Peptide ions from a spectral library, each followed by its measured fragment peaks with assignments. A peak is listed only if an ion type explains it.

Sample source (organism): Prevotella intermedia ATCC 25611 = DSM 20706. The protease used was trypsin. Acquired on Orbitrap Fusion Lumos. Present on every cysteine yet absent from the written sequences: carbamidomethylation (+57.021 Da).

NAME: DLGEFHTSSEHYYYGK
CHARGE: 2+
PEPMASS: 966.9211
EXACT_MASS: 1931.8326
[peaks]
110.071,55 <imm H>
129.102,22 <y1-H2O>
136.076,23 <imm Y>
147.113,27 <y1>
187.072,15 <internal GE>
201.123,37 <a2>
204.134,28 <y2>
229.118,25 <b2>
286.139,28 <b3>
367.197,80 <y3>
415.182,29 <b4>
530.261,78 <y4>
620.765,100 <b11²⁺>
671.314,21 <a6>
677.296,19 <y11-H2O²⁺>
686.294,14 <y11²⁺>
693.323,36 <y5>
699.312,27 <b6>
702.299,29 <b12²⁺>
783.831,28 <b13²⁺>
830.382,22 <y6>
852.872,24 <y14²⁺>
957.915,19 <precursor-H2O²⁺>
1085.449,34 <b10-H2O>
1103.462,50 <b10>
1133.486,38 <y9>
1234.535,44 <y10>
1240.522,46 <b11>
1371.593,26 <y11>
1403.574,16 <b12>
ID confidence: confident

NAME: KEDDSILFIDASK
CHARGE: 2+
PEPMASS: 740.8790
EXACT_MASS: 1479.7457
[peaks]
120.080,28 <imm F>
129.102,100 <y1-H2O>
130.086,21 <y1-NH3>
147.113,45 <y1>
216.134,18 <y2-H2O>
234.144,40 <y2>
240.134,24 <b2-H2O>
241.118,12 <b2-NH3>
258.144,11 <b2>
261.159,9 <internal LF>
305.182,47 <y3>
373.171,17 <b3>
376.187,11 <internal FID>
420.209,55 <y4>
488.199,22 <b4>
533.293,26 <y5>
670.304,12 <b6-H2O>
680.360,43 <y6>
688.316,23 <b6>
731.871,12 <precursor-H2O²⁺>
732.372,27 <precursor-NH3²⁺>
783.393,10 <b7-H2O>
784.374,12 <b7-NH3>
793.445,62 <y7>
801.399,24 <b7>
906.529,14 <y8>
948.468,23 <b8>
993.559,25 <y9>
1108.587,20 <y10>
1176.578,26 <b10>
1206.578,19 <y11-NH3>
1223.611,50 <y11>
1334.647,18 <b12>
1352.656,39 <y12>
ID confidence: confident

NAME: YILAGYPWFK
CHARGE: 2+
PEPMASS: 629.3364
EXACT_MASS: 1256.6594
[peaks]
129.102,2 <y1-H2O>
136.075,48 <imm Y>
157.133,5 <internal LA-CO>
185.128,4 <internal LA>
199.180,2 <internal IL-CO>
227.174,2 <internal IL>
242.149,2 <internal LAG>
249.159,100 <a2>
256.144,6 <internal PW-CO>
277.154,41 <b2>
284.139,10 <internal PW>
294.181,11 <y2>
318.143,2 <internal GYP>
390.239,7 <b3>
431.207,7 <internal PWF>
480.260,4 <y3>
577.312,57 <y4>
740.375,5 <y5>
797.396,21 <y6>
868.432,40 <y7>
981.516,50 <y8>
1094.598,3 <y9>
ID confidence: confident

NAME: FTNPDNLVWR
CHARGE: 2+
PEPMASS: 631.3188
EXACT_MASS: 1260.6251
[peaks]
87.055,5 <imm N>
120.080,46 <imm F>
175.119,7 <y1>
185.092,1 <internal PD-CO>
198.087,2 <internal TN-H2O>
212.102,2 <internal NP>
213.087,2 <internal PD>
216.097,4 <internal TN>
221.128,18 <a2>
231.112,16 <b2-H2O>
249.123,10 <b2>
327.129,3 <internal NPD>
344.171,1 <y2-NH3>
345.155,9 <b3-H2O>
361.198,12 <y2>
363.166,2 <b3>
440.213,2 <internal PDNL>
441.728,2 <y7-NH3²⁺>
450.240,23 <y7²⁺>
460.266,10 <y3>
498.256,1 <y8-H2O²⁺>
498.750,3 <y8-NH3²⁺>
507.261,5 <y8²⁺>
539.282,2 <internal PDNLV>
573.350,4 <y4>
622.312,1 <precursor-H2O²⁺>
670.366,1 <y5-NH3>
687.393,25 <y5>
785.392,1 <y6-NH3>
802.418,13 <y6>
881.460,1 <y7-H2O>
882.444,2 <y7-NH3>
899.471,100 <y7>
995.501,1 <y8-H2O>
996.488,4 <y8-NH3>
1013.514,33 <y8>
1114.558,6 <y9>
ID confidence: confident

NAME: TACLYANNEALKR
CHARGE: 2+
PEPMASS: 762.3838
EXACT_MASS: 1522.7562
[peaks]
133.043,42 <imm C(cam)>
145.097,7 <a2>
173.092,8 <b2>
175.118,14 <y1>
232.074,5 <internal AC>
246.127,17 <internal CL-CO>
274.121,10 <internal CL>
333.122,45 <b3>
437.185,6 <internal CLY>
446.206,11 <b4>
487.334,9 <y4>
539.785,11 <y9²⁺>
667.825,5 <y11-NH3²⁺>
676.343,33 <y11²⁺>
711.858,6 <y12²⁺>
712.361,8 <y12²⁺+i>
730.420,9 <y6>
827.434,7 <y7-NH3>
844.462,43 <y7>
898.472,12 <y8-NH3>
915.499,89 <y8>
1061.535,20 <y9-NH3>
1078.562,100 <y9>
1191.644,33 <y10>
1351.676,16 <y11>
ID confidence: confident